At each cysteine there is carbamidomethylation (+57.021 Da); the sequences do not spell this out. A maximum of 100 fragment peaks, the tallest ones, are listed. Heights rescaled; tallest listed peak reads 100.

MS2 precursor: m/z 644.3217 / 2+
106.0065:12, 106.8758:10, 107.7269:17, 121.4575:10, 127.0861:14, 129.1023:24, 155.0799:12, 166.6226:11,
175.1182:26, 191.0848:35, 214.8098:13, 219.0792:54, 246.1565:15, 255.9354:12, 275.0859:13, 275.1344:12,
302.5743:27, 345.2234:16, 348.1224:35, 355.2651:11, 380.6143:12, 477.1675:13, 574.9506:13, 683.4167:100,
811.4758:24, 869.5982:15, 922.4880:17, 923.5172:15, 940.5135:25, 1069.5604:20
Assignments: {"175.1182": "y1 +R", "246.1565": "y2 +A", "345.2234": "y3 +V", "683.4167": "y6 +PLQ", "811.4758": "y7 +Q", "940.5135": "y8 +E", "1069.5604": "y9 +E", "219.0792": "b2 +M[+15.9949]A", "348.1224": "b3 +E", "477.1675": "b4 +E", "155.0799": "b2-CH4SO", "191.0848": "a2"}
Candidate: M[+15.9949]AEEQPLQVAR
Match confidence: high
PTMs: oxidation on M1; Formula: C53H90N16O19S; Monoisotopic mass: 1286.6289 Da; Precursor mass error: -0.0 ppm; Explained intensity: 59%; Protein match: 26S proteasome regulatory subunit 7 homolog (ASPBRDRAFT_168694, A0A1L9UVK0); Taxon: Aspergillus brasiliensis; Precursor neutral mass: 1286.629 Da; Order not shown by the fragments: M1-A2, P6-Q8

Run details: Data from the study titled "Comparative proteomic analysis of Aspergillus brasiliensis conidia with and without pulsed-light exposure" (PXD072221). The sample was sourced from Aspergillus brasiliensis CBS 101740. The proteins underwent trypsin digestion. Spectrometer: Q Exactive HF.